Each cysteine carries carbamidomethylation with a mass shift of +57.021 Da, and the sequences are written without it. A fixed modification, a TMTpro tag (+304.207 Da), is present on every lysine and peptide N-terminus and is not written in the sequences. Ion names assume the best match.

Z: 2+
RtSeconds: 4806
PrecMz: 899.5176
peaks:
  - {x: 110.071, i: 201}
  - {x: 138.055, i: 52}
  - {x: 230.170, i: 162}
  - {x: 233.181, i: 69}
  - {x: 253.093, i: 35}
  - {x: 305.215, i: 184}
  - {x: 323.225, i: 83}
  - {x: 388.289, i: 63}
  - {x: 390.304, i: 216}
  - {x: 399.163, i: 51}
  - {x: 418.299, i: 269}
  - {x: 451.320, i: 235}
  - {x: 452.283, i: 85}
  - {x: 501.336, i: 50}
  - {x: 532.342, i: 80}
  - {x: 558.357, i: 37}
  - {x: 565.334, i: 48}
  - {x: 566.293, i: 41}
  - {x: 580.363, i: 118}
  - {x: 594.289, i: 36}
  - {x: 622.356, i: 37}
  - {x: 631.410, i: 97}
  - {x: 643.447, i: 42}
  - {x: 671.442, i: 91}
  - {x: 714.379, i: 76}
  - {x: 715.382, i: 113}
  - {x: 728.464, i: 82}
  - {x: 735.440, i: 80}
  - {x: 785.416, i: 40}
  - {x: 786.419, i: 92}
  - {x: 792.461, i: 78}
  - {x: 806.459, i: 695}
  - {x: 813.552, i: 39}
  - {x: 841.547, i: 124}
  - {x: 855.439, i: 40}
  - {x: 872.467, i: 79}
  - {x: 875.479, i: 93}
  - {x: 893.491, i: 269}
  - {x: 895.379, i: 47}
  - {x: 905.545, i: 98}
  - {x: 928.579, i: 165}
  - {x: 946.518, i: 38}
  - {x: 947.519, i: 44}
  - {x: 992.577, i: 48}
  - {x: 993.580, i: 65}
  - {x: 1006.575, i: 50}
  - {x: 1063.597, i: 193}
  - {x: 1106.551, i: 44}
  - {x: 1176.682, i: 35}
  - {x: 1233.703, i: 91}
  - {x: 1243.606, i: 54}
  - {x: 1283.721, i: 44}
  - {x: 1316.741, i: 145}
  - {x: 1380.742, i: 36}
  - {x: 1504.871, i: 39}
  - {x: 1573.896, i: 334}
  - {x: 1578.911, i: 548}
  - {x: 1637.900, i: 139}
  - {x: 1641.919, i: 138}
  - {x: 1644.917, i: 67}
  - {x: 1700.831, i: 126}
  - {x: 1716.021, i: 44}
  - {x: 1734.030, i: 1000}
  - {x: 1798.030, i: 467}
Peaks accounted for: 451.320 -> y1 +K | 580.363 -> y2 +E | 806.459 -> y4 +PE | 893.491 -> y5 +S | 1006.575 -> y6 +L | 1063.597 -> y7 +G | 1176.682 -> y8 +L | 1233.703 -> y9 +G | 1380.742 -> y10 +M[Oxidation] | 418.299 -> b1 +I | 565.334 -> b2 +M[Oxidation] | 622.356 -> b3 +G | 735.440 -> b4 +L | 792.461 -> b5 +G | 905.545 -> b6 +L | 992.577 -> b7 +S | 875.479 -> y5-H2O | 1316.741 -> y10-CH4SO | 501.336 -> b2-CH4SO | 558.357 -> b3-CH4SO | 671.442 -> b4-CH4SO | 728.464 -> b5-CH4SO | 841.547 -> b6-CH4SO | 928.579 -> b7-CH4SO | 1283.721 -> b10-CH4SO | 390.304 -> a1 | 1798.030 -> precursor | 305.215 -> cleaved tag
Best hit: IM[Oxidation]GLGLSPEEK [99%]
PTMs: oxidation on M2 | Molecular formula: C67[13C]14H138N14[15N]4O24S | Calculated mass: 1797.0203 Da | Matched intensity: 49% | Cleavages seen: 9 of 10 | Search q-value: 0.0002 | Protein's organism: Rattus norvegicus | Neutral mass: 1797.021 Da | Stretches of unproven order: P8-E9

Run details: The sample material stems from Rattus norvegicus. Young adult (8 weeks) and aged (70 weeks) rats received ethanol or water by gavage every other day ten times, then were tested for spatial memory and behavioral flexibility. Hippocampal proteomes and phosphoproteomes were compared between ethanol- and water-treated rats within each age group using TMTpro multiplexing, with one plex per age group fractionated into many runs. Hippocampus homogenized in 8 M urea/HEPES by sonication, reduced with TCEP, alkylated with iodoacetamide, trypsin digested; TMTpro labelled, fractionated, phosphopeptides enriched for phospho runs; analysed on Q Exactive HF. Recorded for this sample: material: hippocampus; time: young adult (8 weeks old at start); tmt mix: ethanol gavage and water gavage rats; fraction: 7. The proteins underwent trypsin digestion. Instrument: Q Exactive HF.